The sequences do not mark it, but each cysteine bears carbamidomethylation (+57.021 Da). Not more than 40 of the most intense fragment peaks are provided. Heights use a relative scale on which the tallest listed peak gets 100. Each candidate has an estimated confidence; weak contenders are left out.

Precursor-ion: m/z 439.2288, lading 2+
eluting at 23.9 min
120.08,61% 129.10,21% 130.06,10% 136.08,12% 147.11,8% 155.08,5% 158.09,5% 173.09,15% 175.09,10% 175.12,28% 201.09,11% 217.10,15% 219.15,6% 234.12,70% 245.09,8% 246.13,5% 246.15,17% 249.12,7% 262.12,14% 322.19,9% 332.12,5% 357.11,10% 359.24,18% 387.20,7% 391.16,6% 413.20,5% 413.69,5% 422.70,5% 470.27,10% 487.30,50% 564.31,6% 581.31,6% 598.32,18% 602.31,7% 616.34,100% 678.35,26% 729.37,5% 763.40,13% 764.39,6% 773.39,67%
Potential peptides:
1) NFEQLAR (99%)
Mods: none
Molecular formula: C38H60N12O12
Cleavages seen: 6 of 6
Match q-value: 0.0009
Measured neutral mass: 876.443 Da
Ion assignments:
120.08,61% [imm. F] 129.10,21% [unassigned] 130.06,10% [unassigned] 136.08,12% [unassigned] 147.11,8% [unassigned] 155.08,5% [unassigned] 158.09,5% [y1-NH3+] 173.09,15% [unassigned] 175.09,10% [unassigned] 175.12,28% [y1+] 201.09,11% [unassigned] 217.10,15% [unassigned] 219.15,6% [unassigned] 234.12,70% [a2+] 245.09,8% [b2-NH3+] 246.13,5% [unassigned] 246.15,17% [y2+] 249.12,7% [unassigned] 262.12,14% [b2+] 322.19,9% [unassigned] 332.12,5% [unassigned] 357.11,10% [unassigned] 359.24,18% [y3+] 387.20,7% [unassigned] 391.16,6% [b3+] 413.20,5% [unassigned] 413.69,5% [unassigned] 422.70,5% [unassigned] 470.27,10% [y4-NH3+] 487.30,50% [y4+] 564.31,6% [unassigned] 581.31,6% [unassigned] 598.32,18% [y5-H2O+] 602.31,7% [unassigned] 616.34,100% [y5+] 678.35,26% [unassigned] 729.37,5% [unassigned] 763.40,13% [y6+] 764.39,6% [unassigned] 773.39,67% [unassigned]

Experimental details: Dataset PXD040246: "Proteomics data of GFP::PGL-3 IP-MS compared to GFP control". The sample under study is from Caenorhabditis elegans. Conditions of this sample: material: embryos; treatment: heat stress (26 °C); extract: GFP-Trap immunoprecipitation. Proteolysis: trypsin. Precursors were fragmented using HCD; instrument: Orbitrap Exploris 480.